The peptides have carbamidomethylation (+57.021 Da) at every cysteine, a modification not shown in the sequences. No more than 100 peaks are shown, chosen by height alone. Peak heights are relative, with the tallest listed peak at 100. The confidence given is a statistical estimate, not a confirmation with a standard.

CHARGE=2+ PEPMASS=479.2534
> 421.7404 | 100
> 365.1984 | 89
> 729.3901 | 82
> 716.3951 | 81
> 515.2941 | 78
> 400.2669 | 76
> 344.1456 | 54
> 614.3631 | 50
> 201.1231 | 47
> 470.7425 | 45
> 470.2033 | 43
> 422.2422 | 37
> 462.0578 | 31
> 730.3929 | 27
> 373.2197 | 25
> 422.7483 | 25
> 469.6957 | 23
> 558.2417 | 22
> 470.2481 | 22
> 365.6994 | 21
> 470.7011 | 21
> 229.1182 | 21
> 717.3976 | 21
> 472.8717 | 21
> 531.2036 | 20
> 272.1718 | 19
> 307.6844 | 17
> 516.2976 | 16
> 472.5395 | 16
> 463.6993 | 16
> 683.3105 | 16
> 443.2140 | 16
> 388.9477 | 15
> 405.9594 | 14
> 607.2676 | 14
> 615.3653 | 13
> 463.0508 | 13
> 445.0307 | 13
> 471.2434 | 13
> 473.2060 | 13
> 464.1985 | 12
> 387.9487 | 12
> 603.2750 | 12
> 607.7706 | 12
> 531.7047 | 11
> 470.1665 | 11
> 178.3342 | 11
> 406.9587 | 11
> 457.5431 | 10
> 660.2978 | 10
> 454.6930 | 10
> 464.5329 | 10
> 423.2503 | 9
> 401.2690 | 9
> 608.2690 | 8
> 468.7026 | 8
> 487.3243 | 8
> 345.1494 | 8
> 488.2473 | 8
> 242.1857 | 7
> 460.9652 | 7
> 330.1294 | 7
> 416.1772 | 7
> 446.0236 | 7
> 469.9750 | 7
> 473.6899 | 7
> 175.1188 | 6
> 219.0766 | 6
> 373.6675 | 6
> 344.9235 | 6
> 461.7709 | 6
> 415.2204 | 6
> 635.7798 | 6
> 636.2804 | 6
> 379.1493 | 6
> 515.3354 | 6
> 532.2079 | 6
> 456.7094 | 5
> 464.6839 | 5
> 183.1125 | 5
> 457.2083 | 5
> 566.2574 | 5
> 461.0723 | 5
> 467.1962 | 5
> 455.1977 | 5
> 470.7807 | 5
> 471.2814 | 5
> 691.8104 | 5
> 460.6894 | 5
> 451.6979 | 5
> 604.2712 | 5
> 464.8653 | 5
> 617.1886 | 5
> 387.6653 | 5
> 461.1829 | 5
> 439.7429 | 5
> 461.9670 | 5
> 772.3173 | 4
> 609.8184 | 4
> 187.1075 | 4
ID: DLDVDKPR (99%)
Monoisotopic mass: 956.4927 Da | Precursor mass error: -0.5 ppm | Bond coverage: 7 of 7 | Precursor neutral mass: 956.492 Da | Order not shown by the fragments: none
Explained peaks: {"175.1188": "y(1)", "201.1231": "a(2)", "229.1182": "b(2)", "272.1718": "y(2)", "307.6844": "y(5)++", "330.1294": "int. DVD", "344.1456": "b(3)", "345.1494": "b(3) isotope", "365.1984": "y(6)++", "365.6994": "y(6)++ isotope", "400.2669": "y(3)", "401.2690": "y(3) isotope", "415.2204": "a(4)", "421.7404": "y(7)++", "422.2422": "y(7)++ isotope", "443.2140": "b(4)", "470.2481": "p-H2O++", "470.7425": "p-NH3++", "471.2434": "p-NH3++ isotope", "515.2941": "y(4)", "516.2976": "y(4) isotope", "558.2417": "b(5)", "614.3631": "y(5)", "615.3653": "y(5) isotope", "729.3901": "y(6)", "730.3929": "y(6) isotope"}

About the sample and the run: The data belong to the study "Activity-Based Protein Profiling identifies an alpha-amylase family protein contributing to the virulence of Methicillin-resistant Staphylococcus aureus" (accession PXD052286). The sample is from Staphylococcus aureus. The sample: strain: USA300 JE2; material: cells; medium: tryptic soy agar with 100 mM MgCl2; time: 24 h growth; extract: streptavidin enrichment of probe-labelled proteins. The peptides result from digestion with trypsin. Acquisition details: instrument LTQ Orbitrap, fragmentation CID.